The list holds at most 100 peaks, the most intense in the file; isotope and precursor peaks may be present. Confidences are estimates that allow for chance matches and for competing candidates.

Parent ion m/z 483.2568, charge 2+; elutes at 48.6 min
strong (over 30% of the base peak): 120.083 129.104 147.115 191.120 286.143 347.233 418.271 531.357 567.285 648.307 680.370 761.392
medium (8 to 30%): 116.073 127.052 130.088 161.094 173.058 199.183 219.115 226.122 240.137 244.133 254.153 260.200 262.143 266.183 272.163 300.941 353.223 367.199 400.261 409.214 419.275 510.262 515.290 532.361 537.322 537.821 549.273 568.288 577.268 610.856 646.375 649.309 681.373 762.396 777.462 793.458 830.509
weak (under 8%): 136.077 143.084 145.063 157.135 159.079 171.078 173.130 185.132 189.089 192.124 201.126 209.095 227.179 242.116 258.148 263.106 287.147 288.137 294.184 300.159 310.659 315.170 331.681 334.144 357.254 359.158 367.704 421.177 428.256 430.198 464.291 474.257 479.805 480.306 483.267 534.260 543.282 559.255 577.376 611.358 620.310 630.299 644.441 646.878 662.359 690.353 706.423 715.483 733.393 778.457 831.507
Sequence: GDLLGTFDK
ID confidence: confident
Also possible: none found
Modified residues: none | Molecular formula: C43H68N10O15 | Error: +12.9 ppm | Matched intensity: 37% | Backbone bonds with an ion: 7 of 8 | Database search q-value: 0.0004 | Precursor neutral mass: 964.499 Da
Interpreted peaks: 120.083 (imm(F)), 129.104 (y1-H2O), 130.088 (y1-NH3), 145.063 (a2), 147.115 (y1), 173.058 (b2), 244.133 (y2-H2O), 254.153 (internal LGT-H2O), 258.148 (a3), 262.143 (y2), 272.163 (internal LGT), 286.143 (b3), 287.147 (b3 13C), 331.681 (y6-H2O++), 409.214 (y3), 421.177 (internal GTFD), 510.262 (y4), 549.273 (y5-H2O), 567.285 (y5), 568.288 (y5 13C), 662.359 (y6-H2O), 680.370 (y6), 681.373 (y6 13C), 793.458 (y7)

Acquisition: The sample: material: bacterial cells; medium: meat simulation medium; time: exponential growth phase. Digestion: trypsin. The instrument in this experiment was Q Exactive HF-X; ions were fragmented by HCD.